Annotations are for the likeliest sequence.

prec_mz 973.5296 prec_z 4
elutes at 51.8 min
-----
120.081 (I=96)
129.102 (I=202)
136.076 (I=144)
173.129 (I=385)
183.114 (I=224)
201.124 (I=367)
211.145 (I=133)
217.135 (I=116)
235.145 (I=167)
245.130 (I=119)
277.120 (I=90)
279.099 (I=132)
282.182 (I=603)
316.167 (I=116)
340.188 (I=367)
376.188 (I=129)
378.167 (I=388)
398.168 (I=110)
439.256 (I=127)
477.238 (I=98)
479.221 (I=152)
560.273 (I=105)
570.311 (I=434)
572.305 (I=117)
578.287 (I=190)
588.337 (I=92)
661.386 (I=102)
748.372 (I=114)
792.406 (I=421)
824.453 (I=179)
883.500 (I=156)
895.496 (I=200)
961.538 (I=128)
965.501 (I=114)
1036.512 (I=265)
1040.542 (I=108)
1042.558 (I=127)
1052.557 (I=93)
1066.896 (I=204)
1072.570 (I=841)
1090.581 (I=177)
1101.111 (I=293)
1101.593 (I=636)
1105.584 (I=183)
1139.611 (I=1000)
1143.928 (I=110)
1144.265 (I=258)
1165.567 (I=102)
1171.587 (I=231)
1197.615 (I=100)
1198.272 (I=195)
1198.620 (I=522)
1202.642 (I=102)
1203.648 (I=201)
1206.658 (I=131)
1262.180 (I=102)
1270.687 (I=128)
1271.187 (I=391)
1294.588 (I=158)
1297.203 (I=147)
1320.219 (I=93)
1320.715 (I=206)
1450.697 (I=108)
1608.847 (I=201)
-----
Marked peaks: imm. F at 120.081; y1-H2O at 129.102; imm. Y at 136.076; b2 at 277.120; int. PFA at 316.167; int. PLE at 340.188; b3 at 376.188; int. VPLE at 439.256; y10²⁺ at 570.311; b5 at 588.337; y6 at 661.386; y7 at 824.453; y8 at 895.496; b18²⁺ at 965.501; y9 at 1042.558; b21²⁺ at 1101.111; y10 at 1139.611; b24-NH3²⁺ at 1262.180; b24²⁺ at 1270.687; b25²⁺ at 1320.219; b25²⁺ 13C at 1320.715
Assignment: EFVVLADEGKLVESLGDKTAVPLEVIPFAYSTVLNK, probability 0.90
Elemental formula: C180H288N40O55 | Theoretical neutral mass: 3890.0969 Da | Error: -1.9 ppm | Intensity explained: 31% | Backbone bonds with an ion: 12 of 35 | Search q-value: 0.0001 | Protein: Ribose-5-phosphate isomerase A (rpiA, Q6LY04) | Neutral mass: 3890.089 Da | Order taken from the database: E1-F2, V4-L5, A6-K18, T19-V21, P22-E24, S31-K36

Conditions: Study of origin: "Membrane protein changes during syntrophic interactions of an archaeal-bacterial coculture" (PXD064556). The study covers Nitratidesulfovibrio vulgaris str. Hildenborough and Methanococcus maripaludis S2. Recorded for this sample: treatment: monoculture; material: whole cells; medium: CCMA medium, anaerobic, 37 °C; time: stationary phase. The protease used was trypsin. Which instrument and fragmentation? Orbitrap Exploris 480 and HCD.